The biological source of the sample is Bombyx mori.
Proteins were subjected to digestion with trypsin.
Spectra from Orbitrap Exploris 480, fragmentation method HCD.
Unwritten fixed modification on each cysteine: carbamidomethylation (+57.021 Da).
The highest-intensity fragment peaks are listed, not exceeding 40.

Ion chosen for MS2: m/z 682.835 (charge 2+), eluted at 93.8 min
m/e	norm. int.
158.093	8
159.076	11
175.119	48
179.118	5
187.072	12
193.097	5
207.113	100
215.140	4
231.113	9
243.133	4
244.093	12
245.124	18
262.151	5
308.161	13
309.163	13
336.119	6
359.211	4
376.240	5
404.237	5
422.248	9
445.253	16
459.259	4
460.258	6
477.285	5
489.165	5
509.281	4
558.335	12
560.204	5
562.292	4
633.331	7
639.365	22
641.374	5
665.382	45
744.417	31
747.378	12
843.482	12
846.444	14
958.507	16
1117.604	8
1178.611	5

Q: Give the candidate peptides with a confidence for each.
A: DAGYDVWLGNVR, probability 99%

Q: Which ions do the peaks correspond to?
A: 175.12 is y1 | 445.25 is y4 | 558.34 is y5 | 744.42 is y6 | 843.48 is y7 | 422.25 is y7++ | 958.51 is y8 | 1178.61 is y10 | 187.07 is b2 | 244.09 is b3 | 158.09 is y1-NH3 | 159.08 is a2 | 336.12 is internal-GYD

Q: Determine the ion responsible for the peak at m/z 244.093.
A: Assignment for m/z 244.093: b3, i.e. the first 3 residues (DAG), charge 1+.